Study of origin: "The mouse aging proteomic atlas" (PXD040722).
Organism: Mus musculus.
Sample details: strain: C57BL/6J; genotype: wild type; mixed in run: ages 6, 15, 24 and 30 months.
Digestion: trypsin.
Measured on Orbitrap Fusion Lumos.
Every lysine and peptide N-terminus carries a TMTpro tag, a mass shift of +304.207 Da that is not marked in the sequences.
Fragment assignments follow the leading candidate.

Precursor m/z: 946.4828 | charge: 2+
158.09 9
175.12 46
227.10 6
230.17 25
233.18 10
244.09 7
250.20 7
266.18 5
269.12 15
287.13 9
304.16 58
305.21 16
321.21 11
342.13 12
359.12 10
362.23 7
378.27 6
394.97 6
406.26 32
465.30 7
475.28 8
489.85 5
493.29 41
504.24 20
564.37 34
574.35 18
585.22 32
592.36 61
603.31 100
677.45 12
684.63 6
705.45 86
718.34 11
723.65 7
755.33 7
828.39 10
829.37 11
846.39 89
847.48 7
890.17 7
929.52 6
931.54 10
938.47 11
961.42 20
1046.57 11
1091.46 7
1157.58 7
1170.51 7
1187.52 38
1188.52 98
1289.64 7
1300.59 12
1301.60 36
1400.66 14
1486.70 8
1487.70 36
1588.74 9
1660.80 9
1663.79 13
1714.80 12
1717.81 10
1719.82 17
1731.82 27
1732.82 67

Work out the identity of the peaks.
175.12 is y1 +R; 304.16 is y2 +E; 504.24 is y4 +AE; 603.31 is y5 +V; 718.34 is y6 +D; 846.39 is y7 +Q; 961.42 is y8 +D; 1187.52 is y10 +PE; 1300.59 is y11 +L; 1486.70 is y13 +SV; 406.26 is b1 +T; 493.29 is b2 +S; 592.36 is b3 +V; 705.45 is b4 +L; 931.54 is b6 +PE; 1046.57 is b7 +D; 158.09 is y1-17; 287.13 is y2-17; 828.39 is y7-18; 829.37 is y7-17; 475.28 is b2-18; 574.35 is b3-18; 378.27 is a1; 465.30 is a2; 564.37 is a3; 677.45 is a4; 227.10 is PE internal; 244.09 is DQ internal; 342.13 is PED internal; 359.12 is DQD internal; 585.22 is PEDQD internal; 305.21 is tag ion

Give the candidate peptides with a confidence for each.
TSVLPEDQDVAEER, 99%